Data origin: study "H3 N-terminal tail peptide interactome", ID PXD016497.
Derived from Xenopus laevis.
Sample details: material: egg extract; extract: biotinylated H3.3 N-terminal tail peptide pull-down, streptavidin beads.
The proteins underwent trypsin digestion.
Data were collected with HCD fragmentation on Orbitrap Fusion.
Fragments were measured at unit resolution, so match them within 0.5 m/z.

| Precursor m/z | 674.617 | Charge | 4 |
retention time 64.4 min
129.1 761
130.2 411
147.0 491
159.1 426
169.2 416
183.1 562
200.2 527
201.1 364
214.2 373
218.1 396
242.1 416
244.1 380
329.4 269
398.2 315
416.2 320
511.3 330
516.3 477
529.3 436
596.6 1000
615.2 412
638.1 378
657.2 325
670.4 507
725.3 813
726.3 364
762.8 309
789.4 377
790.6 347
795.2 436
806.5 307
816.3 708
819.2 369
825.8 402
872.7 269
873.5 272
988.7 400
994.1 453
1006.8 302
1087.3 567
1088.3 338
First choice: QLAPIWDQLGEKYKDHESIIIAK (prob. 0.90)
Modifications: none; Calculated mass: 2694.4381 Da; Explained intensity: 41%; Cleavages seen: 8 of 22; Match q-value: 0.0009; Observed mass: 2694.439 Da; Residues the ladder does not order: Q1-L2, P4-I5, D7-Q8, G10-I21
Fragment assignments: 129.1 (y1-H2O), 147.0 (y1), 159.1 (immonium W), 200.2 (y2-H2O), 214.2 (a2), 218.1 (y2), 242.1 (b2), 670.4 (precursor-H2O++++), 725.3 (y18+++), 795.2 (y20+++), 816.3 (y14++), 872.7 (y15++), 994.1 (y17++), 1087.3 (y18++)